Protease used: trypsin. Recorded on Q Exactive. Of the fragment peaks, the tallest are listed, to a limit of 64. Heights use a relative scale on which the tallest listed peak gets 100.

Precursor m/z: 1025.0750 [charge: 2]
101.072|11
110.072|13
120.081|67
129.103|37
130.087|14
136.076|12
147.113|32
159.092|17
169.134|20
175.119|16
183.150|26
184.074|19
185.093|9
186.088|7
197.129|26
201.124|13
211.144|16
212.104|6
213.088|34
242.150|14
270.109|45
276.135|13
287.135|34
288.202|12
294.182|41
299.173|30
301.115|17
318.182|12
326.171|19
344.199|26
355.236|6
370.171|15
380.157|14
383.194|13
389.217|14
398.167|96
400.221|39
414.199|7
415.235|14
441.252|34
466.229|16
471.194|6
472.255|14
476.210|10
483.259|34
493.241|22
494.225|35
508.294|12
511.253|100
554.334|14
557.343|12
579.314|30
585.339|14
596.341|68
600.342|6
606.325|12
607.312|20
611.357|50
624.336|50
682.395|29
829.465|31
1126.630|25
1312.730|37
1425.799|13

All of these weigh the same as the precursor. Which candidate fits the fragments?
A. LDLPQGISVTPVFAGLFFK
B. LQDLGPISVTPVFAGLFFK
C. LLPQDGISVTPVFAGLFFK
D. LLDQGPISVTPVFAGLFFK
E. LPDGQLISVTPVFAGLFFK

Which one? E, LPDGQLISVTPVFAGLFFK. For the b and y ions, the match counts are 11 for A, 12 for B, 11 for C, 11 for D and 14 for E.

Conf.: 0.99
Peak assignments:
- 147.113: y1
- 294.182: y2
- 441.252: y3
- 554.334: y4
- 611.357: y5
- 682.395: y6
- 829.465: y7
- 1126.630: y10
- 1312.730: y12
- 211.144: b2
- 326.171: b3
- 383.194: b4
- 511.253: b5
- 624.336: b6
- 129.103: y1-H2O
- 130.087: y1-NH3
- 493.241: b5-H2O
- 494.225: b5-NH3
- 606.325: b6-H2O
- 607.312: b6-NH3
- 183.150: a2
- 483.259: a5
- 596.341: a6
- 169.134: int PV-CO
- 185.093: int PD-CO
- 186.088: int GQ
- 197.129: int PV
- 201.124: int IS
- 213.088: int PD
- 242.150: int QL
- 270.109: int PDG
- 276.135: int FAG
- 299.173: int GQL
- 301.115: int DGQ
- 318.182: int VFA
- 344.199: int PVF
- 355.236: int QLI
- 389.217: int FAGL
- 398.167: int PDGQ
- 414.199: int DGQL
- 415.235: int PVFA
- 472.255: int PVFAG
- 585.339: int PVFAGL
- 101.072: imm. Q
- 120.081: imm. F